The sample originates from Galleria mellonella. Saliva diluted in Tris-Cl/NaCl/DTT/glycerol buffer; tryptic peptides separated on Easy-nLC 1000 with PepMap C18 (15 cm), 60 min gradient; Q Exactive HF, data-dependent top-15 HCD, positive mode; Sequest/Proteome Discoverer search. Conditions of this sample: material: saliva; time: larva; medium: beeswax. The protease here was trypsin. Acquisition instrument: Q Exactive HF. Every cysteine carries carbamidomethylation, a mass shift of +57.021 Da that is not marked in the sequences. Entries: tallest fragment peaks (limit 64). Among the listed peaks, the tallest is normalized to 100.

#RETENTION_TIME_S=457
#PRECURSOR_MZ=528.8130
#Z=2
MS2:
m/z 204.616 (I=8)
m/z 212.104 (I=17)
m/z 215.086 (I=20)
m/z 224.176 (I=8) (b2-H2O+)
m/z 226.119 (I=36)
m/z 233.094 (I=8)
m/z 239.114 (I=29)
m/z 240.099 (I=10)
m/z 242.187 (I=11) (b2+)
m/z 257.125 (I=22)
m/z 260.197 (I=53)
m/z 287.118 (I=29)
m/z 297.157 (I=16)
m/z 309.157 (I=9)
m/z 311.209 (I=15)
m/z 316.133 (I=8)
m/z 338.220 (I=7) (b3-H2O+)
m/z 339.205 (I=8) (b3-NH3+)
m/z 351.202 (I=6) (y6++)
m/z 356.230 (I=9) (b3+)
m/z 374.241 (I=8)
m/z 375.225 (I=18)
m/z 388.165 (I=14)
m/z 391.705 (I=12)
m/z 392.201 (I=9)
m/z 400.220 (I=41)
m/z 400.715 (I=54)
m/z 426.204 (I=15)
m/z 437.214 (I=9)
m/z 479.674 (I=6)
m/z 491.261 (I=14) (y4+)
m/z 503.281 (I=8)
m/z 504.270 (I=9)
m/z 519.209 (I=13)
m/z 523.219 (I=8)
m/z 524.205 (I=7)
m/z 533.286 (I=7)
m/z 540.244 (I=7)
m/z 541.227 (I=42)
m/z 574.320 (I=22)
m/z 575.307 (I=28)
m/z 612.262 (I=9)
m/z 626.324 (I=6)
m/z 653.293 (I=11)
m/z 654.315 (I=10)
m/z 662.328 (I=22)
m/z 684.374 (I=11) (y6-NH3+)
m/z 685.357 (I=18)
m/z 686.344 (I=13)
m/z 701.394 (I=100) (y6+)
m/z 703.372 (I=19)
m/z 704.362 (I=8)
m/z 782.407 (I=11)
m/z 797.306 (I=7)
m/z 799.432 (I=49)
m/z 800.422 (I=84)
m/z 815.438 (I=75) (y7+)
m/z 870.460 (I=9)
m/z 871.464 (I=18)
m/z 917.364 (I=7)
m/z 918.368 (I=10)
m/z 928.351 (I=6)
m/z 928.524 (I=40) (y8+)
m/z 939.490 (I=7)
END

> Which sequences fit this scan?
* KLNPLTNTR (confidence 0.98)
Probably co-isolated: ANAPQAENLK (2+), giving b3+ 257.125, y2+ 260.197, y3+ 374.241, y4+ 503.281, y5+ 574.320, y7+ 799.432